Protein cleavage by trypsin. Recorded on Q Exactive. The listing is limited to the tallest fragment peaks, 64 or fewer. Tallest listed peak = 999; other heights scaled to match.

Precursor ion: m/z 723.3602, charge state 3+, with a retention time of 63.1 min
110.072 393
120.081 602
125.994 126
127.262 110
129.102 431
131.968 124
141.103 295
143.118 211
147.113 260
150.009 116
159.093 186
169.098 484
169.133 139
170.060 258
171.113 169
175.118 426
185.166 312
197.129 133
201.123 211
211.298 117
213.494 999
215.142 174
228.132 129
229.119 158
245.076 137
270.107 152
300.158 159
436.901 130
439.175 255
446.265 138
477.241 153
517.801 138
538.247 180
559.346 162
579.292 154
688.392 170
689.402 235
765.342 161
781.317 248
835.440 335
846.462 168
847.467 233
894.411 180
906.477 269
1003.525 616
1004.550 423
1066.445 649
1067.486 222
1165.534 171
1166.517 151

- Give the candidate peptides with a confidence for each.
  WDHVQDIGDVPAFELDAIK
Reliability: confident, 99%
Alternatives: -

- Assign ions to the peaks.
  110.07: imm. H, 120.08: imm. F, 129.10: y1-H2O, 147.11: y1, 159.09: imm. W, 300.16: internal LDA, 439.18: b3, 446.27: y4, 538.25: b4, 559.35: y5, 688.39: y6, 781.32: b6, 835.44: y7, 894.41: b7, 906.48: y8, 1066.45: b9, 1165.53: b10

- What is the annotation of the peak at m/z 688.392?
  m/z 688.392 is assigned as y6, that is, the last 6 residues (ELDAIK), charge 1+.

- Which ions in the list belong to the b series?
  b3, b4, b6, b7, b9 and b10.

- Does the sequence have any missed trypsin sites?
  The peptide contains none.